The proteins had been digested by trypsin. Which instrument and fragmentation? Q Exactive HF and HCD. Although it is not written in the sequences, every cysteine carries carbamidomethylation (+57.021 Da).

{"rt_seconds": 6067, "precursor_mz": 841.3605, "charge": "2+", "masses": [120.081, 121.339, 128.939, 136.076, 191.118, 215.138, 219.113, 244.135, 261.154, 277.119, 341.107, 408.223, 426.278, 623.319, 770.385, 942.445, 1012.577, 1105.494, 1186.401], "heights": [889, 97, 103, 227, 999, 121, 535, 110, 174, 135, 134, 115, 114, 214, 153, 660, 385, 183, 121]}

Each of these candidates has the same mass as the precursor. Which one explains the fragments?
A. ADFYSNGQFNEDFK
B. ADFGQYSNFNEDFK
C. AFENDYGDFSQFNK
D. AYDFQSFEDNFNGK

C - AFENDYGDFSQFNK.

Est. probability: 0.99
Labelled peaks: 191.118 = a2; 120.081 = imm. F; 942.445 = y8; 219.113 = b2; 136.076 = imm. Y; 623.319 = y5; 1105.494 = y9; 261.154 = y2; 770.385 = y6; 277.119 = int FE; 408.223 = y3